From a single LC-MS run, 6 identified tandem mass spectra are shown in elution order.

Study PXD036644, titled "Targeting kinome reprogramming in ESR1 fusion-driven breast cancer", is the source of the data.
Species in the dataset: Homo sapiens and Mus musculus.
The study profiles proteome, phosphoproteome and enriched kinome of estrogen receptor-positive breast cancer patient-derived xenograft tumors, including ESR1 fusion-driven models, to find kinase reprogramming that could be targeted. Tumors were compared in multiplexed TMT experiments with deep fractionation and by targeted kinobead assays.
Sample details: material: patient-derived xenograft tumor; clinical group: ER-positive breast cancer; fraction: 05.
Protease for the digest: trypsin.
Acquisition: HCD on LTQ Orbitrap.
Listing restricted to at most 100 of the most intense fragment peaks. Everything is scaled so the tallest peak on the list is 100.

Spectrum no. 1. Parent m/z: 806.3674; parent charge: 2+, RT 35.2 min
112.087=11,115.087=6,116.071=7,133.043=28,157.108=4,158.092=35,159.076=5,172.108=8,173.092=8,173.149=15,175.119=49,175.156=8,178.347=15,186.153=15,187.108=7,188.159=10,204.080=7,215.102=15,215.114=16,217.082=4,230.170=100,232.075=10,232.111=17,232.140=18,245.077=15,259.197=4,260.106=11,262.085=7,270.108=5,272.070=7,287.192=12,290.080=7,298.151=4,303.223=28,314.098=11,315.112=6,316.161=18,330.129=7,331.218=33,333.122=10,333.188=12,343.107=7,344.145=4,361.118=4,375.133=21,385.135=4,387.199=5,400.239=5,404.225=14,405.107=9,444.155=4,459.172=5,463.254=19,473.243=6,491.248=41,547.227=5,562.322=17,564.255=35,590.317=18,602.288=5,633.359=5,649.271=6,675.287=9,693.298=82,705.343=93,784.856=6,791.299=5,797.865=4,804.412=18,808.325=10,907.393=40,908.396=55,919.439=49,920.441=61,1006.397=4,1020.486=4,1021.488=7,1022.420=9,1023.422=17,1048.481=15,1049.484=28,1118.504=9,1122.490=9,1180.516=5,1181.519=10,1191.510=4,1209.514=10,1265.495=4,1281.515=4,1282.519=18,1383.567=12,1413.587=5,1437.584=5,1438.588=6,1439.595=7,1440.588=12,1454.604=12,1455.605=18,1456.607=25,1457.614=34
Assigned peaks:
- 175.119: y1
- 232.140: y2
- 333.188: y3
- 404.225: y4
- 564.255: y5
- 693.298: y6
- 808.325: y7
- 907.393: y8
- 1022.420: y9
- 1281.515: y11
- 331.218: b1
- 491.248: b2
- 590.317: b3
- 705.343: b4
- 804.412: b5
- 919.439: b6
- 1048.481: b7
- 157.108: y1-H2O
- 158.092: y1-NH3
- 215.114: y2-NH3
- 316.161: y3-NH3
- 387.199: y4-NH3
- 547.227: y5-NH3
- 675.287: y6-H2O
- 791.299: y7-NH3
- 473.243: b2-H2O
- 303.223: a1
- 463.254: a2
- 562.322: a3
- 1020.486: a7
- 159.076: internal-TG
- 173.092: internal-AT
- 187.108: internal-VD-CO
- 204.080: internal-C[Carbamidomethyl]A-CO
- 215.102: internal-VD
- 217.082: internal-DE-CO
- 232.075: internal-C[Carbamidomethyl]A
- 232.111: internal-C[Carbamidomethyl]V-CO
- 245.077: internal-DE
- 260.106: internal-C[Carbamidomethyl]V
- 262.085: internal-EC[Carbamidomethyl]-CO
- 272.070: internal-EC[Carbamidomethyl]-H2O
- 290.080: internal-EC[Carbamidomethyl]
- 315.112: internal-C[Carbamidomethyl]AT-H2O
- 330.129: internal-DVD
- 333.122: internal-C[Carbamidomethyl]AT
- 343.107: internal-EC[Carbamidomethyl]A-H2O
- 344.145: internal-VDE
- 361.118: internal-EC[Carbamidomethyl]A
- 375.133: internal-C[Carbamidomethyl]VD
- 405.107: internal-DEC[Carbamidomethyl]
- 459.172: internal-DVDE
- 112.087: Imm-R-NH3
- 133.043: Imm-C(cam)
- 230.170: intact tag
Hits:
1. [TMT6plex]-TC[Carbamidomethyl]VDVDEC[Carbamidomethyl]ATGR | high
Precursor mass error: -1.8 ppm | Matched intensity: 66% | Source protein: Nephronectin (NPNT, Q6UXI9) | Protein's organism: Homo sapiens | Precursor neutral mass: 1610.720 Da

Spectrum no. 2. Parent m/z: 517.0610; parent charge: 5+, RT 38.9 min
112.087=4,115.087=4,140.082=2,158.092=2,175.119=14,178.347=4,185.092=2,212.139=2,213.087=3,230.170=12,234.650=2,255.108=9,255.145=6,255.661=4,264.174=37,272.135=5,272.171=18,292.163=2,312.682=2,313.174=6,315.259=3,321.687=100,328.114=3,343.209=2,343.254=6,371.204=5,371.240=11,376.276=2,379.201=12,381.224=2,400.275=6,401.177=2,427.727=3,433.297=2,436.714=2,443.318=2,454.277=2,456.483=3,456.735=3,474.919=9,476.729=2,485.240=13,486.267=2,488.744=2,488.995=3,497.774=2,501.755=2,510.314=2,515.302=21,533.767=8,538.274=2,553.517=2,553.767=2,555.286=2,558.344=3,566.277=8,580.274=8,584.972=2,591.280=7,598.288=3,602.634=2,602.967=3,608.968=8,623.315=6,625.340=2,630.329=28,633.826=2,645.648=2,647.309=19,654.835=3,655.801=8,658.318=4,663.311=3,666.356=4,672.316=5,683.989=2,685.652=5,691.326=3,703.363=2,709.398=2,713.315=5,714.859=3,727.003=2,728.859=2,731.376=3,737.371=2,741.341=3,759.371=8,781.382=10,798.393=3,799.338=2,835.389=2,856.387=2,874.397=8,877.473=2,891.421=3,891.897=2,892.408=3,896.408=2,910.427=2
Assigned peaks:
- 175.119: y1
- 272.171: y2
- 371.240: y3
- 264.174: y4^2+
- 321.687: y5^2+
- 379.201: y6^2+
- 436.714: y7^2+
- 485.240: y8^2+
- 474.919: y12^3+
- 343.254: b1
- 400.275: b2
- 515.302: b3
- 630.329: b4
- 759.371: b5
- 874.397: b6
- 580.274: b8^2+
- 672.316: b10^2+
- 728.859: b11^2+
- 538.274: b12^3+
- 608.968: b14^3+
- 647.309: b15^3+
- 685.652: b16^3+
- 158.092: y1-NH3
- 255.145: y2-NH3
- 510.314: y4-NH3
- 255.661: y4-NH3^2+
- 625.340: y5-NH3
- 312.682: y5-H2O^2+
- 313.174: y5-NH3^2+
- 476.729: y8-NH3^2+
- 654.835: y11-NH3^2+
- 703.363: y12-NH3^2+
- 856.387: b6-H2O
- 663.311: b10-H2O^2+
- 798.393: b12-NH3^2+
- 315.259: a1
- 731.376: a5
- 185.092: internal-PS
- 213.087: internal-PD
- 272.135: internal-DR
- 328.114: internal-PDD
- 371.204: internal-DRV
- 401.177: internal-EDR
- 454.277: internal-PSLR
- 666.356: internal-PSLRPD
- 112.087: Imm-R-NH3
- 230.170: intact tag
Hits:
1. [TMT6plex]-LGDDEDREPSLRPDDDRVPR | high
Precursor mass error: -1.7 ppm | Matched intensity: 72% | Source protein: Eukaryotic translation initiation factor 3 subunit A (EIF3A, Q14152) | Protein's organism: Homo sapiens | Precursor neutral mass: 2580.269 Da

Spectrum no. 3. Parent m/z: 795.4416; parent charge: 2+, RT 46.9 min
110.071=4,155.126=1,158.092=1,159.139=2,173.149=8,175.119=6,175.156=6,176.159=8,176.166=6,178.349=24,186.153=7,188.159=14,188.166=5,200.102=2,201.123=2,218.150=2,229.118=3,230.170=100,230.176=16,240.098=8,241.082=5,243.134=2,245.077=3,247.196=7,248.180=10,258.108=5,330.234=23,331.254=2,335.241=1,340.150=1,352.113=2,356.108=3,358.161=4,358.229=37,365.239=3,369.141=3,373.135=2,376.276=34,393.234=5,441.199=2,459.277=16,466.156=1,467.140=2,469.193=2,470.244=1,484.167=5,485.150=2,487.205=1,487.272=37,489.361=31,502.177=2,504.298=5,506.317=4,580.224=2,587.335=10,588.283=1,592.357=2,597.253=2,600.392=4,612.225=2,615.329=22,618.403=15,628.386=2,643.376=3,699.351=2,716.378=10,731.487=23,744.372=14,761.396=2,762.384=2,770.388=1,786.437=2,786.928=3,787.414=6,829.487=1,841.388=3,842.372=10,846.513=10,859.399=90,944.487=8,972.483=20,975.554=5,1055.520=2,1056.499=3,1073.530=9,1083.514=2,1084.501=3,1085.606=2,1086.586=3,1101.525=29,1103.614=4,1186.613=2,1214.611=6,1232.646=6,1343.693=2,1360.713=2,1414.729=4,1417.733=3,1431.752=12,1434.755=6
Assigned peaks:
- 376.276: y1
- 489.361: y2
- 618.403: y3
- 731.487: y4
- 846.513: y5
- 975.554: y6
- 1103.614: y7
- 1232.646: y8
- 358.229: b1
- 487.272: b2
- 615.329: b3
- 744.372: b4
- 859.399: b5
- 972.483: b6
- 1101.525: b7
- 1214.611: b8
- 600.392: y3-H2O
- 829.487: y5-NH3
- 1085.606: y7-H2O
- 1086.586: y7-NH3
- 470.244: b2-NH3
- 841.388: b5-H2O
- 842.372: b5-NH3
- 1083.514: b7-H2O
- 1084.501: b7-NH3
- 330.234: a1
- 459.277: a2
- 587.335: a3
- 716.378: a4
- 944.487: a6
- 1073.530: a7
- 1186.613: a8
- 786.437: prec-H2O^2+
- 786.928: prec-NH3^2+
- 201.123: internal-DL-CO
- 229.118: internal-DL
- 240.098: internal-EQ-H2O
- 243.134: internal-LE
- 245.077: internal-ED
- 258.108: internal-EQ
- 340.150: internal-EDL-H2O
- 358.161: internal-EDL
- 373.135: internal-QED
- 487.205: internal-EDLE
- 502.177: internal-EQED
- 230.170: intact tag
Hits:
1. [TMT6plex]-QEQEDLELK[TMT6plex] | high
Precursor mass error: -1.7 ppm | Matched intensity: 73% | Precursor neutral mass: 1588.869 Da

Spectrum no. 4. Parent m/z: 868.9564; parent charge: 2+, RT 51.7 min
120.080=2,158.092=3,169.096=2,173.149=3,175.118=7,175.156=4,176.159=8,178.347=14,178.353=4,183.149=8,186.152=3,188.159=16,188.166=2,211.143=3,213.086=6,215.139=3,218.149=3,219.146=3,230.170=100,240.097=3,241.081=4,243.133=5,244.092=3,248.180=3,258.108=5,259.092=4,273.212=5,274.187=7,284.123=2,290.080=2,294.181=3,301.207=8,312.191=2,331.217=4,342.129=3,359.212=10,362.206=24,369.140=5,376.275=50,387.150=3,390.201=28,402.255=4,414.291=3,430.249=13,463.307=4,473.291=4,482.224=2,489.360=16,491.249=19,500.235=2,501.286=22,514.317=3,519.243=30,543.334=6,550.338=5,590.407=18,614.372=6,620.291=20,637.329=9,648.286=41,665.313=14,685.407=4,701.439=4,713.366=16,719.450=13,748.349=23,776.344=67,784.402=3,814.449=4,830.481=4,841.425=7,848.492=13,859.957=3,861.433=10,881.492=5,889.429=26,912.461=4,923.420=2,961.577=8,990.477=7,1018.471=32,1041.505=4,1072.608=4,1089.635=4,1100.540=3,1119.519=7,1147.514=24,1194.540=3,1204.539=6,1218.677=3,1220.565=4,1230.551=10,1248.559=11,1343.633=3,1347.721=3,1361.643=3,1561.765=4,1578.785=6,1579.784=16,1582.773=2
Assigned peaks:
- 376.275: y1
- 489.360: y2
- 590.407: y3
- 719.450: y4
- 848.492: y5
- 961.577: y6
- 1089.635: y7
- 1218.677: y8
- 1347.721: y9
- 390.201: b1
- 519.243: b2
- 648.286: b3
- 776.344: b4
- 889.429: b5
- 1018.471: b6
- 1147.514: b7
- 1248.559: b8
- 1361.643: b9
- 701.439: y4-H2O
- 830.481: y5-H2O
- 1072.608: y7-NH3
- 1230.551: b8-H2O
- 1343.633: b9-H2O
- 362.206: a1
- 491.249: a2
- 620.291: a3
- 748.349: a4
- 861.433: a5
- 990.477: a6
- 1119.519: a7
- 1220.565: a8
- 859.957: prec-H2O^2+
- 215.139: internal-TI
- 240.097: internal-EQ-H2O
- 241.081: internal-EE-H2O
- 243.133: internal-LE
- 258.108: internal-EQ
- 259.092: internal-EE
- 369.140: internal-EEQ-H2O
- 387.150: internal-EEQ
- 500.235: internal-EEQL
- 230.170: intact tag
Hits:
1. [TMT6plex]-C[Carbamidomethyl]EEQLEETIK[TMT6plex] | high
Precursor mass error: -4.9 ppm | Matched intensity: 67% | Precursor neutral mass: 1735.898 Da

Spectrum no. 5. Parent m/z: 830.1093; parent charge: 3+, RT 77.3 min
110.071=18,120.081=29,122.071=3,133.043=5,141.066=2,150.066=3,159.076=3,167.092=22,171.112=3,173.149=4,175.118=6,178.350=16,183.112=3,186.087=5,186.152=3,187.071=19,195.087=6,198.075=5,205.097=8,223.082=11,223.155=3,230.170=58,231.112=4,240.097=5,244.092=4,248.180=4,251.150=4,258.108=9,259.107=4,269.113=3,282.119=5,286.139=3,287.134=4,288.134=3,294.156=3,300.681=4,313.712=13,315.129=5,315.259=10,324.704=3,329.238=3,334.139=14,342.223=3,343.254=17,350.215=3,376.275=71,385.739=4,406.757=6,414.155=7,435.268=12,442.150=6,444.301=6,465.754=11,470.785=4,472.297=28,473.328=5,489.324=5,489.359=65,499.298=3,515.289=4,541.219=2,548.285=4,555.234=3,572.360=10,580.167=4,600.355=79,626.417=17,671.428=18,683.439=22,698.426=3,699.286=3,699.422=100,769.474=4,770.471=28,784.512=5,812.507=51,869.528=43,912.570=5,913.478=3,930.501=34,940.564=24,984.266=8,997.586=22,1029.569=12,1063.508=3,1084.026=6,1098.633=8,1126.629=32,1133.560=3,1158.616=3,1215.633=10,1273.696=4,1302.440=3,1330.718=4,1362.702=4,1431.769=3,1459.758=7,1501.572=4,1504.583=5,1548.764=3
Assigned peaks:
- 376.275: y1
- 489.359: y2
- 626.417: y3
- 313.712: y3^2+
- 683.439: y4
- 342.223: y4^2+
- 770.471: y5
- 385.739: y5^2+
- 930.501: y6
- 465.754: y6^2+
- 1029.569: y7
- 515.289: y7^2+
- 1158.616: y8
- 1215.633: y9
- 1362.702: y10
- 1548.764: y12
- 343.254: b1
- 472.297: b2
- 600.355: b3
- 699.422: b4
- 812.507: b5
- 869.528: b6
- 940.564: b7
- 997.586: b8
- 1126.629: b9
- 1273.696: b10
- 1330.718: b11
- 1459.758: b12
- 913.478: y6-NH3
- 315.259: a1
- 444.301: a2
- 572.360: a3
- 671.428: a4
- 784.512: a5
- 912.570: a7
- 1098.633: a9
- 1431.769: a12
- 159.076: internal-GE-CO
- 167.092: internal-GH-CO
- 171.112: internal-IG
- 186.087: internal-GAG
- 187.071: internal-GE
- 195.087: internal-GH
- 205.097: internal-FG
- 223.155: internal-HL-CO
- 240.097: internal-EQ-H2O
- 251.150: internal-HL
- 258.108: internal-EQ
- 282.119: internal-SGH
- 286.139: internal-GEV
- 315.129: internal-GAGE
- 334.139: internal-GEF
- 442.150: internal-C[Carbamidomethyl]SGH
- 110.071: Imm-H
- 120.081: Imm-F
- 133.043: Imm-C(cam)
- 230.170: intact tag
Hits:
1. [TMT6plex]-IEQVIGAGEFGEVC[Carbamidomethyl]SGHLK[TMT6plex] | high
Precursor mass error: -5.5 ppm | Matched intensity: 84% | Precursor neutral mass: 2487.306 Da

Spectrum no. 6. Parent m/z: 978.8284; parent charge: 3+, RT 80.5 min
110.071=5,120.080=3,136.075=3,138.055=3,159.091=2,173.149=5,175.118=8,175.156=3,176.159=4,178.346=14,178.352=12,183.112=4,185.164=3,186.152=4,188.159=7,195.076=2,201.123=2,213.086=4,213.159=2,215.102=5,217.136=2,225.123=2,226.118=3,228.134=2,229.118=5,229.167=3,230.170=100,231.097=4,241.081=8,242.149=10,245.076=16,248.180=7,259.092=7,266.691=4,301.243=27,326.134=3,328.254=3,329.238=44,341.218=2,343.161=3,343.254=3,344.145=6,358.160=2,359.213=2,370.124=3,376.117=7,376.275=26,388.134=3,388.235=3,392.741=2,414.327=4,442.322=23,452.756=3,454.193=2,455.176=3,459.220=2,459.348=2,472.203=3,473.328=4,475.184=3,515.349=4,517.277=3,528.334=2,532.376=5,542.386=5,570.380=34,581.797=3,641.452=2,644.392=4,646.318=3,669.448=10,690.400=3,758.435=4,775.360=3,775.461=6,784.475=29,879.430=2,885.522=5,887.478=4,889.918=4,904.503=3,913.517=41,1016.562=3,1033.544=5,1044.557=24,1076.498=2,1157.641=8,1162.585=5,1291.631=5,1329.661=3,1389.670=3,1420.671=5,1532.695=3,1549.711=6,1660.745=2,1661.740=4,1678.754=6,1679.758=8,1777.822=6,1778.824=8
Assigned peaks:
- 376.275: y1
- 532.376: y2
- 266.691: y2^2+
- 775.461: y4
- 388.235: y4^2+
- 904.503: y5
- 452.756: y5^2+
- 1033.544: y6
- 517.277: y6^2+
- 1162.585: y7
- 581.797: y7^2+
- 1291.631: y8
- 646.318: y8^2+
- 1420.671: y9
- 1549.711: y10
- 775.360: y10^2+
- 1678.754: y11
- 1777.822: y12
- 329.238: b1
- 442.322: b2
- 570.380: b3
- 669.448: b4
- 784.475: b5
- 913.517: b6
- 1044.557: b7
- 1157.641: b8
- 515.349: y2-NH3
- 644.392: y3-NH3
- 758.435: y4-NH3
- 887.478: y5-NH3
- 1532.695: y10-NH3
- 1660.745: y11-H2O
- 1661.740: y11-NH3
- 301.243: a1
- 414.327: a2
- 542.386: a3
- 641.452: a4
- 885.522: a6
- 1016.562: a7
- 185.164: internal-IV-CO
- 201.123: internal-VE-CO
- 213.159: internal-IV
- 215.102: internal-VD
- 228.134: internal-QV
- 229.118: internal-VE
- 231.097: internal-EE-CO
- 241.081: internal-EE-H2O
- 242.149: internal-IQ
- 245.076: internal-DE
- 259.092: internal-EE
- 326.134: internal-VDE-H2O
- 341.218: internal-IQV
- 343.161: internal-QVD
- 344.145: internal-VDE
- 358.160: internal-VEE
- 370.124: internal-EEE-H2O
- 376.117: internal-DEM
- 388.134: internal-EEE
- 472.203: internal-QVDE
- 475.184: internal-VDEM
- 230.170: intact tag
- 1679.758: y11 M+1
- 1778.824: y12 M+1
Hits:
1. [TMT6plex]-VIQVDEMIVEEEEEEENERK[TMT6plex] | high
Precursor mass error: +1.8 ppm | Matched intensity: 81% | Source protein: Borealin (CDCA8, Q53HL2) | Protein's organism: Homo sapiens | Precursor neutral mass: 2933.463 Da